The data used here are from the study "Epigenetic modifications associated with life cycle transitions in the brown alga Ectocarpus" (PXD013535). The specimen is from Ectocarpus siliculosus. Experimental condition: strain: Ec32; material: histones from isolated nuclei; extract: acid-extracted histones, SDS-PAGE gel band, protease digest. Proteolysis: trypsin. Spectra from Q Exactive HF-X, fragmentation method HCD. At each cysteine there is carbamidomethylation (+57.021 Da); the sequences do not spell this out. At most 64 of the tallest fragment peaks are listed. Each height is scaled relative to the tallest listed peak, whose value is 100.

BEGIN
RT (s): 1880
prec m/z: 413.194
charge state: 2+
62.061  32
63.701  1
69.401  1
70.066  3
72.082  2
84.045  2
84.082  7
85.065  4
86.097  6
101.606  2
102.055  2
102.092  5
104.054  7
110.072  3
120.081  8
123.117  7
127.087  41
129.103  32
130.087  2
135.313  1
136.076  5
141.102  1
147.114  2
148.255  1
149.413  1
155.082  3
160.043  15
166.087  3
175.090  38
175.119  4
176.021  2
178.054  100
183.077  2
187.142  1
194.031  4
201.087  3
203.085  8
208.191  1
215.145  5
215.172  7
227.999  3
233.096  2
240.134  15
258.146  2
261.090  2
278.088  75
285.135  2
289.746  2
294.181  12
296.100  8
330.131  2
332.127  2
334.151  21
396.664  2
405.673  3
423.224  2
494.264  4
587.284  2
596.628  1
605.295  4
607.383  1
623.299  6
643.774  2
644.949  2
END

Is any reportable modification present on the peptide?
None.

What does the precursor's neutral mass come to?
By the relation M = (m/z − 1.00728) × 2, M is 824.373 Da.

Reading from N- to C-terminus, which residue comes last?
That is phenylalanine (F).

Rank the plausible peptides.
AMEAEKF
ID confidence: 0.99

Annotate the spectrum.
* 84.045 = imm(E-18)
* 84.082 = imm(K-17)
* 102.055 = imm(E)
* 104.054 = imm(M)
* 120.081 = imm(F)
* 166.087 = y1
* 175.090 = a2
* 203.085 = b2
* 294.181 = y2
* 332.127 = b3
* 423.224 = y3
* 494.264 = y4
* 605.295 = y5-18
* 623.299 = y5

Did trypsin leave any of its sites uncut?
1 found, after K6.